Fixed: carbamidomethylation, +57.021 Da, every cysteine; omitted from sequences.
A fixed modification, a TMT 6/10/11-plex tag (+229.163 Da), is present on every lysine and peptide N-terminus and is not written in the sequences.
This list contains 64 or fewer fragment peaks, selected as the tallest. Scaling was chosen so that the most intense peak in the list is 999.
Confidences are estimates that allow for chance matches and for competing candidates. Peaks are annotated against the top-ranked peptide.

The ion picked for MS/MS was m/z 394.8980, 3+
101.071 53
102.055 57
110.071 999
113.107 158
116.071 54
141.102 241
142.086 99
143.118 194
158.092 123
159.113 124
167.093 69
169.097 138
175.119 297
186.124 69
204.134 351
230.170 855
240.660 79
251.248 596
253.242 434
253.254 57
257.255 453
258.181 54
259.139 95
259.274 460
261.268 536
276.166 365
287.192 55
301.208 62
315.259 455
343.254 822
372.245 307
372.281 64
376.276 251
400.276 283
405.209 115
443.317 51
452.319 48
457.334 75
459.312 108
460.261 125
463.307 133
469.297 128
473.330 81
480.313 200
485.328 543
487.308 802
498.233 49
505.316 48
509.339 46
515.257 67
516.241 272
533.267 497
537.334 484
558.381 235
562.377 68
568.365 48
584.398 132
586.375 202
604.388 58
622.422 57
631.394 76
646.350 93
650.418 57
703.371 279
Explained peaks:
101.071  imm Q
102.055  imm E
110.071  imm H
158.092  y1-NH3
175.119  y1
230.170  intact tag
240.660  b2²⁺
259.139  y2-NH3
276.166  y2
315.259  a1
343.254  b1
405.209  y3
452.319  a2
480.313  b2
509.339  a3
515.257  y4-H2O
516.241  y4-NH3
533.267  y4
537.334  b3
622.422  a4
646.350  y5
650.418  b4
703.371  y6
What it could be:
1. IHGIQETR, probability 99%
Elemental formula: C48[13C]4H88N15[15N]O15; Matched intensity: 44%; Source protein: Uncharacterized protein (MGAL_10B079734, A0A8B6HQR8); Location: 153-160; Residues whose order the peaks leave open: none

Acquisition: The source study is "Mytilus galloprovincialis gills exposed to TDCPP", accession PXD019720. Sample source (organism): Mytilus galloprovincialis. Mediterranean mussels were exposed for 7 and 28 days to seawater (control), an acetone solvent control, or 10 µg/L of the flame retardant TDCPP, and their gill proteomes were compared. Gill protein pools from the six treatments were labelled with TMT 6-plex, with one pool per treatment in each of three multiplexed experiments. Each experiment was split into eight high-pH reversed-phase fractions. Experimental condition: run type: fraction series; material: gills; mixed conditions: control, solvent control (acetone) and TDCPP 10 µg/L at 7 and 28 days; extract: high pH reversed-phase peptide fraction; fraction: fraction 4. The peptides come from proteins digested with trypsin. MS/MS acquired on LTQ Orbitrap Elite.